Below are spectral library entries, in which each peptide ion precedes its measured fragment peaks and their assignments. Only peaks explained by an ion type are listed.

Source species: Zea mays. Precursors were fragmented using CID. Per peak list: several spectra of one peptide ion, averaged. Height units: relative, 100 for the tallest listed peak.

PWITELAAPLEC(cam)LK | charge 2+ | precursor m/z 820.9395
759.395|100 (y6)
901.469|82 (y8)
830.434|77 (y7)
740.386|56 (b6)
284.135|56 (b2)
627.304|45 (b5)
397.217|42 (b3)
811.424|42 (b7)
1014.551|42 (y9)
882.461|38 (b8)
1244.641|33 (y11)
1143.597|21 (y10)
256.140|21 (a2)
1357.724|21 (y12)
498.265|21 (b4)
609.294|21 (b5-H2O)
599.315|16 (a5)
712.398|15 (a6)
420.220|14 (y3)
783.426|12 (a7)
480.252|10 (b4-H2O)
854.465|8 (a8)
549.264|8 (y4)
772.403|8 (y13²⁺)
Estimated confidence: 0.99

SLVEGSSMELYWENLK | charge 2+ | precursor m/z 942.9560
689.350|100 (y5)
852.414|65 (y6)
503.275|40 (y4)
965.492|36 (y7)
935.455|35 (precursor-NH3²⁺ M+2)
1094.541|34 (y8)
934.441|32 (precursor-NH3²⁺)
300.188|31 (b3)
842.891|31 (y14²⁺)
793.352|28 (y13²⁺)
934.955|27 (precursor-NH3²⁺ M+1)
920.388|24 (b9)
1456.672|23 (y12)
429.226|22 (b4)
642.300|20 (b7-H2O)
1312.606|19 (y10)
486.247|18 (b5)
773.333|15 (b8-H2O)
1196.539|14 (b11)
Estimated confidence: 0.99